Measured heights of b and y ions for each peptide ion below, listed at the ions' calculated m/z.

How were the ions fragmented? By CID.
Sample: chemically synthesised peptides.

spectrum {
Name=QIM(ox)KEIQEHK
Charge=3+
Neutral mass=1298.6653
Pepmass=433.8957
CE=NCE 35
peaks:
577.287(100) "b9++",
327.682(93) "y5++",
541.273(61) "y4+",
529.769(52) "y8++",
413.214(46) "y3+",
586.311(39) "y9++",
456.251(27) "y7++",
284.172(27) "y2+",
147.113(19) "y1+",
392.203(14) "y6++",
508.758(9) "b8++",
646.323(9) "b5+",
242.150(9) "b2+",
271.140(7) "y4++",
380.207(6) "b6++",
389.185(6) "b3+",
654.357(5) "y5+",
323.665(3) "b5++",
207.111(2) "y3++",
444.236(2) "b7++",
517.280(2) "b4+",
783.400(2) "y6+",
759.407(2) "b6+",
259.144(1) "b4++",
142.589(1) "y2++",
887.466(1) "b7+",
1016.508(1) "b8+"
}

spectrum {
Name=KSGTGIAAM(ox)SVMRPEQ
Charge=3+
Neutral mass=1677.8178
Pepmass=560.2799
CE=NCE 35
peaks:
660.313(100) "y5+",
766.882(98) "b15++",
510.263(63) "b11++",
653.834(32) "b13++",
529.273(22) "y4+",
373.172(16) "y3+",
846.414(11) "y7+",
532.747(10) "y9++",
497.228(9) "y8++",
686.383(9) "b8+",
417.213(8) "b9++",
544.309(8) "b6+",
759.382(8) "y6+",
460.729(7) "b10++",
615.346(6) "b7+",
423.711(5) "y7++",
575.783(5) "b12++",
380.195(5) "y6++",
374.203(4) "b4+",
833.419(3) "b9+",
732.353(3) "y14++",
330.660(3) "y5++",
624.807(3) "y11++",
702.360(3) "b14++",
920.451(2) "b10+",
431.225(2) "b5+",
1019.519(1) "b11+",
343.695(1) "b8++",
568.265(1) "y10++",
276.119(1) "y2+",
993.449(1) "y8+",
216.116(1) "b5++",
216.134(1) "b2+",
273.156(1) "b3+",
308.177(1) "b7++",
1135.523(1) "y10+",
1406.677(1) "y13+",
265.140(1) "y4++"
}

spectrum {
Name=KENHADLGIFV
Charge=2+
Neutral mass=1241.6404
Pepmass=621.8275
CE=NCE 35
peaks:
563.288(100) "b10++",
978.500(86) "b9+",
489.754(56) "b9++",
265.155(38) "y2+",
808.395(13) "b7+",
695.311(10) "b6+",
865.416(9) "b8+",
433.212(9) "b8++",
548.344(8) "y5+",
580.284(8) "b5+",
509.247(7) "b4+",
435.260(4) "y4+",
404.701(2) "b7++",
734.408(2) "y7+",
663.371(2) "y6+",
871.467(2) "y8+",
1125.569(2) "b10+",
985.510(1) "y9+",
493.259(1) "y9++",
378.239(1) "y3+",
1114.553(1) "y10+",
372.188(1) "b3+",
258.145(1) "b2+",
436.237(1) "y8++",
348.159(1) "b6++"
}

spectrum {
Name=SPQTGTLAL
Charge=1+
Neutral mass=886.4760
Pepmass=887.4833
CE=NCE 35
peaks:
756.389(100) "b8+",
685.352(96) "b7+",
703.398(34) "y7+",
572.267(24) "b6+",
575.340(19) "y6+",
414.198(10) "b4+",
471.220(6) "b5+",
800.451(5) "y8+",
313.151(4) "b3+",
474.292(2) "y5+",
417.271(1) "y4+",
316.223(1) "y3+"
}

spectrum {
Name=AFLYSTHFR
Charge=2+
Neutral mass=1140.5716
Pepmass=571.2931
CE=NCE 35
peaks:
810.389(100) "y6+",
462.240(85) "y7++",
647.326(75) "y5+",
923.473(44) "y7+",
219.113(31) "b2+",
332.197(31) "b3+",
560.294(22) "y4+",
535.775(21) "y8++",
322.187(17) "y2+",
459.246(16) "y3+",
405.698(16) "y6++",
820.399(11) "b7+",
495.260(6) "b4+",
967.467(6) "b8+",
175.119(3) "y1+",
324.167(2) "y5++",
683.340(2) "b6+",
582.292(1) "b5+",
484.237(1) "b8++",
280.651(1) "y4++",
1070.542(1) "y8+",
410.703(1) "b7++"
}

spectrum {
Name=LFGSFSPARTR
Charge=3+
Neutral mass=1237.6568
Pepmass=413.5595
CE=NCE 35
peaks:
489.759(100) "y9++",
563.294(16) "y10++",
261.160(11) "b2+",
405.213(3) "b4+",
461.249(3) "y8++",
300.682(1) "y5++",
318.181(1) "b3+",
344.198(1) "y6++",
175.119(1) "y1+",
432.268(1) "y3+",
503.305(1) "y4+",
532.780(1) "b10++",
482.256(1) "b9++",
552.282(1) "b5+",
276.167(1) "y2+",
600.358(1) "y5+",
639.314(1) "b6+",
687.390(1) "y6+",
252.156(1) "y4++",
834.458(1) "y7+",
807.404(1) "b8+"
}

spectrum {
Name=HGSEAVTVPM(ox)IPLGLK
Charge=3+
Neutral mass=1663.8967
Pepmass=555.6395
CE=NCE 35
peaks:
884.527(100) "y8+",
442.767(87) "y8++",
781.384(41) "b8+",
391.196(24) "b8++",
527.355(15) "y5+",
682.315(14) "b7+",
759.903(11) "b15++",
341.661(9) "b7++",
542.825(8) "y10++",
492.302(7) "y9++",
581.268(6) "b6+",
482.199(3) "b5+",
569.782(3) "b11++",
703.361(3) "b14++",
983.596(2) "y9+",
764.426(2) "y15++",
640.439(1) "y6+",
787.475(1) "y7+",
513.240(1) "b10++",
317.218(1) "y3+",
1025.472(1) "b10+",
291.138(1) "b6++",
439.722(1) "b9++",
674.850(1) "b13++",
592.360(1) "y11++",
1084.643(1) "y10+",
430.302(1) "y4+",
618.308(1) "b12++",
282.120(1) "b3+",
411.162(1) "b4+",
260.197(1) "y2+",
195.088(1) "b2+",
320.723(1) "y6++",
159.113(1) "y3++",
241.603(1) "b5++",
1138.556(1) "b11+",
206.085(1) "b4++",
264.181(1) "y5++"
}

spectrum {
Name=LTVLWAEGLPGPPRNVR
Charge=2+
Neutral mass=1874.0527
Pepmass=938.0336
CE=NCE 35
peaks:
531.812(100) "y10++",
892.511(78) "y8+",
1062.617(51) "y10+",
1700.948(32) "b16+",
830.968(25) "y15++",
781.434(23) "y14++",
870.472(22) "b8+",
724.891(20) "y13++",
881.492(19) "y16++",
738.437(18) "y6+",
1262.696(16) "y12+",
446.759(16) "y8++",
795.458(14) "y7+",
1191.659(14) "y11+",
684.408(12) "b6+",
631.852(12) "y12++",
813.451(10) "b7+",
983.556(10) "b9+",
1601.880(10) "b15+",
613.371(9) "b5+",
388.230(9) "y3+",
1005.595(9) "y9+",
1487.837(9) "b14+",
1448.776(8) "y13+",
596.333(8) "y11++",
641.384(7) "y5+",
503.301(7) "y9++",
427.292(5) "b4+",
1561.860(5) "y14+",
744.422(4) "b14++",
314.207(4) "b3+",
1137.630(4) "b11+",
801.444(3) "b15++",
544.331(2) "y4+",
1234.683(2) "b12+",
1080.609(2) "b10+",
274.187(2) "y2+",
1331.736(1) "b13+"
}

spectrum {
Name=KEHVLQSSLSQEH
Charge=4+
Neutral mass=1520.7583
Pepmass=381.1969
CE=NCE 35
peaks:
455.243(100) "b8++",
500.210(67) "y4+",
511.785(45) "b9++",
370.536(35) "b10+++",
250.609(28) "y4++",
368.211(23) "b6++",
303.831(16) "b8+++",
304.182(16) "b5++",
413.178(14) "y3+",
413.223(14) "b11+++",
307.151(11) "y5++",
341.526(11) "b9+++",
456.237(11) "b12+++",
613.294(8) "y5+",
395.204(7) "b3+",
465.228(5) "y12+++",
555.301(5) "b10++",
411.727(4) "b7++",
156.077(4) "y1+",
285.119(4) "y2+",
494.272(3) "b4+",
458.212(2) "y8++",
207.093(2) "y3++",
350.667(2) "y6++",
198.106(2) "b3++",
394.183(1) "y7++",
422.214(1) "y11+++",
247.640(1) "b4++",
514.754(1) "y9++",
258.145(1) "b2+",
274.820(1) "b7+++",
607.356(1) "b5+",
619.330(1) "b11++",
245.810(1) "b6+++",
203.124(1) "b5+++",
700.326(1) "y6+",
564.288(1) "y10++",
165.429(1) "b4+++",
143.063(1) "y2++",
735.415(1) "b6+",
132.406(1) "b3+++",
909.479(1) "b8+"
}

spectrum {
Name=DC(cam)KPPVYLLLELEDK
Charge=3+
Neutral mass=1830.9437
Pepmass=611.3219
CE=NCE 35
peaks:
487.244(100) "b8++",
746.393(94) "y6+",
543.786(76) "b9++",
633.309(61) "y5+",
664.850(45) "b11++",
859.477(34) "y7+",
785.913(31) "b13++",
860.397(29) "b7+",
504.266(26) "y4+",
973.481(24) "b8+",
600.328(20) "b10++",
721.392(18) "b12++",
843.426(18) "b14++",
391.182(15) "y3+",
430.702(15) "b7++",
373.700(12) "y6++",
778.950(12) "y13++",
697.334(10) "b6+",
404.160(9) "b3+",
262.140(9) "y2+",
568.316(8) "y9++",
430.242(6) "y7++",
1086.565(5) "b9+",
972.561(5) "y8+",
276.065(4) "b2+",
714.903(3) "y12++",
1135.625(2) "y9+",
598.265(2) "b5+",
349.171(1) "b6++",
501.213(1) "b4+",
299.636(1) "b5++",
1199.649(1) "b10+",
1328.692(1) "b11+",
317.158(1) "y5++",
202.584(1) "b3++",
251.110(1) "b4++",
196.095(1) "y3++",
1331.746(1) "y11+"
}

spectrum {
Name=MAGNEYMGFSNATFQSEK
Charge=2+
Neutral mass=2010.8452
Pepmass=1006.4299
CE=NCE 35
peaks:
1215.564(100) "y11+",
1346.604(51) "y12+",
1509.668(36) "y13+",
739.362(31) "y6+",
638.314(25) "y5+",
1158.543(21) "y10+",
924.442(21) "y8+",
810.399(17) "y7+",
363.187(13) "y3+",
1273.498(12) "b12+",
491.246(10) "y4+",
797.296(10) "b7+",
1011.474(10) "y9+",
905.391(9) "y16++",
503.192(9) "b5+",
1374.545(8) "b13+",
666.255(7) "b6+",
1649.672(7) "b15+",
854.317(5) "b8+",
1638.710(5) "y14+",
1521.614(5) "b14+",
1202.460(5) "b11+",
819.859(3) "y14++",
1088.418(3) "b10+",
1865.747(2) "b17+",
1736.704(2) "b16+",
608.286(2) "y11++",
374.149(2) "b4+",
876.880(2) "y15++",
755.338(1) "y13++",
1809.775(1) "y16+",
673.806(1) "y12++",
579.775(1) "y10++",
506.241(1) "y9++",
1752.753(1) "y15+",
1880.812(1) "y17+"
}

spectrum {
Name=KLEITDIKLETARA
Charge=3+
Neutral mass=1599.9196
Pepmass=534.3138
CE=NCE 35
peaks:
451.277(100) "y8++",
700.388(43) "b6+",
736.920(42) "y13++",
660.367(33) "y6+",
547.283(14) "y5+",
680.378(13) "y12++",
394.735(9) "y7++",
418.241(8) "y4+",
813.472(8) "b7+",
615.856(7) "y11++",
242.186(5) "b2+",
559.314(4) "y10++",
788.462(2) "y7+",
941.567(2) "b8+",
484.313(2) "b4+",
592.350(1) "b10++",
371.229(1) "b3+",
330.687(1) "y6++",
317.193(1) "y3+",
407.239(1) "b7++",
527.829(1) "b9++",
901.547(1) "y8+",
471.287(1) "b8++",
585.361(1) "b5+",
508.790(1) "y9++",
756.443(1) "b13++",
246.156(1) "y2+",
1117.621(1) "y10+",
1016.573(1) "y9+",
678.393(1) "b12++",
1230.705(1) "y11+",
274.145(1) "y5++",
186.118(1) "b3++",
1054.651(1) "b9+"
}